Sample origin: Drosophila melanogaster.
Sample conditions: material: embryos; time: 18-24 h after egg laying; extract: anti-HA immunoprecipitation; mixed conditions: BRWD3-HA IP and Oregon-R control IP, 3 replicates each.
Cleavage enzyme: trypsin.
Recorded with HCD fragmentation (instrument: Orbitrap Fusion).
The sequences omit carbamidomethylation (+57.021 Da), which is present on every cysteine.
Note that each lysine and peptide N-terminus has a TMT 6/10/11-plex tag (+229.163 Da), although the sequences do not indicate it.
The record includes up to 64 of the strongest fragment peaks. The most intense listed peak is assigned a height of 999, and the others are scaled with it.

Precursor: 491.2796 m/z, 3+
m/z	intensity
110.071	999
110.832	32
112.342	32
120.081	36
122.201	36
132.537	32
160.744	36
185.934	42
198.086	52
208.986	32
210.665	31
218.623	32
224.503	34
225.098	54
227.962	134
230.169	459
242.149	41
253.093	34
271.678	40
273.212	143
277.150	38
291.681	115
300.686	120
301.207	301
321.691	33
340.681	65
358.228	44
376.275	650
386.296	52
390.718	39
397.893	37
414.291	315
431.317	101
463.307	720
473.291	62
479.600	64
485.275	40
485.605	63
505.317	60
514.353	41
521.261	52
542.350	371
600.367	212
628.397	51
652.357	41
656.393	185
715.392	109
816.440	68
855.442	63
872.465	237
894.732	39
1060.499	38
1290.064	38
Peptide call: ALQNTDHSK (confidence 99%)
Precursor mass error: -1.8 ppm | Backbone bonds with an ion: 8 of 8 | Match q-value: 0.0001 | Protein: LD23875p (Dmel\CG10565, Q9VP77) | Taxon: Drosophila melanogaster | Precursor neutral mass: 1470.817 Da | Residues whose order the peaks leave open: none
Ion assignments: 376.275 [y1], 463.307 [y2], 600.367 [y3], 300.686 [y3++], 715.392 [y4], 816.440 [y5], 301.207 [b1], 414.291 [b2], 542.350 [b3], 656.393 [b4], 872.465 [b6], 291.681 [y3-H2O++], 521.261 [y7-NH3++], 855.442 [b6-NH3], 273.212 [a1], 386.296 [a2], 514.353 [a3], 628.397 [a4], 485.275 [parent-H2O+++], 485.605 [parent-NH3+++], 225.098 [int HS], 242.149 [int LQ], 253.093 [int DH], 110.071 [H immonium], 230.169 [intact tag]